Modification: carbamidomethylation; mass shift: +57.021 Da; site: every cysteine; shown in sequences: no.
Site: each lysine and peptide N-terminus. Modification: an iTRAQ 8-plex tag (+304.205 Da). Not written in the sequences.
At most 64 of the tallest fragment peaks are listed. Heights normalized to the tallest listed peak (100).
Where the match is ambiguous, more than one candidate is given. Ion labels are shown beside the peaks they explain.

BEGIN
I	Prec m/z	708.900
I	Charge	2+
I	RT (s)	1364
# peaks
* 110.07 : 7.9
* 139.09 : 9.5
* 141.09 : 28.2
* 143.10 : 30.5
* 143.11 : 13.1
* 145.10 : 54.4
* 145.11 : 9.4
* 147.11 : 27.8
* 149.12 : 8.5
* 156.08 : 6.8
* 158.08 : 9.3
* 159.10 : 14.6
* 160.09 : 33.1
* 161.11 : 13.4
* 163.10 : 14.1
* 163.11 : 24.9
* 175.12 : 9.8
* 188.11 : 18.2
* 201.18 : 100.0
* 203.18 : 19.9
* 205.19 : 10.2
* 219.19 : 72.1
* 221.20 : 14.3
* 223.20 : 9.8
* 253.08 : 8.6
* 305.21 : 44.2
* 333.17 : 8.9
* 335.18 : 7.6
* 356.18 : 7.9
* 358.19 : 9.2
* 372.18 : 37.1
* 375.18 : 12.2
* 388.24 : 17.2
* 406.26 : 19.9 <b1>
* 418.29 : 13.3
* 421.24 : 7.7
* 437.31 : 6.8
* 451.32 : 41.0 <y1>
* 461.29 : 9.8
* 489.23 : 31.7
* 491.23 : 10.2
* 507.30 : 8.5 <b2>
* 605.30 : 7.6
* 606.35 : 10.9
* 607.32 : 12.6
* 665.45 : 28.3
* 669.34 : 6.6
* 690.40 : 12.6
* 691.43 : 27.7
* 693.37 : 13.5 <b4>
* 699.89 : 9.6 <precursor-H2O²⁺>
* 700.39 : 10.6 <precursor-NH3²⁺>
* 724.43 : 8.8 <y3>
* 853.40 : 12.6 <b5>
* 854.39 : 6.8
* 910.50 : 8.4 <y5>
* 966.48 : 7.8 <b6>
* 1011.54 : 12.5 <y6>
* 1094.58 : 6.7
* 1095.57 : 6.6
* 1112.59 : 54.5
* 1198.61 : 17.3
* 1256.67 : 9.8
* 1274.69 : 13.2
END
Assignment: TTGECLK
Estimated probability: 0.90
Elemental formula: C46[13C]14H105N15[15N]2O19S | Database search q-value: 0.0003 | Protein's organism: Penaeus vannamei

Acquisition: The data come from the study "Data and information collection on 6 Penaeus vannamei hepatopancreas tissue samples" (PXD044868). The origin of the sample is Penaeus vannamei. Experimental condition: material: hepatopancreas; treatment: white spot syndrome virus infection; time: 12 h post infection. Digestion of the proteins employed trypsin. Measurements were performed with Q Exactive HF as the instrument.